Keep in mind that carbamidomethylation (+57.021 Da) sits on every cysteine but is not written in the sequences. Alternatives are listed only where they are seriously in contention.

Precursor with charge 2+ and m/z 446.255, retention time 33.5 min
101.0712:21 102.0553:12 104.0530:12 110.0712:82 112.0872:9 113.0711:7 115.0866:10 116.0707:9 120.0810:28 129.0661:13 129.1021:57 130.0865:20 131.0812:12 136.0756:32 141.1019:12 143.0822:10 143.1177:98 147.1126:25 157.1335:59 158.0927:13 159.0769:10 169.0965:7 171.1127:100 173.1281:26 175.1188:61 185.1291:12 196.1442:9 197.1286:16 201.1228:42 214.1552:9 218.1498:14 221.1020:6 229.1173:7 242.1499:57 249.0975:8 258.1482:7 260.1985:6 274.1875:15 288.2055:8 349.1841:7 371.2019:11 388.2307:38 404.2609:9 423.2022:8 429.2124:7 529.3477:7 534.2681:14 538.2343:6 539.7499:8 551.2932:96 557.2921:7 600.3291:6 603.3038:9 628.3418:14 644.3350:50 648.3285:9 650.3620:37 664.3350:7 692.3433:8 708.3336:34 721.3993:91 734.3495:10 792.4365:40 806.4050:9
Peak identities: 175.1188 y1; 274.1875 y2; 388.2307 y4; 551.2932 y5; 650.3620 y6; 721.3993 y7; 792.4365 y8; 171.1127 b2; 242.1499 b3; 158.0927 y1-NH3; 371.2019 y4-NH3; 534.2681 y5-NH3; 143.1177 a2; 214.1552 a3; 115.0866 int(AA-CO); 143.0822 int(AA); 112.0872 imm(R-NH3); 136.0756 imm(Y)
Rank 1: VAAVYGGVR, almost certain
Mods: none
Formula: C40H66N12O11
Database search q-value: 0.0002
Protein match: LysM domain-containing protein (Rmet_3566, Q1LHD8)
Position in protein: 266-274
Observed mass: 890.495 Da
Residues the ladder does not order: none

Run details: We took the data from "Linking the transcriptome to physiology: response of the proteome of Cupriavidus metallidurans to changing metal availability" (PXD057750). The sample is from Cupriavidus metallidurans CH34. Proteolysis was carried out with trypsin. Instrument used: Orbitrap Exploris 480. Fragmentation used: HCD.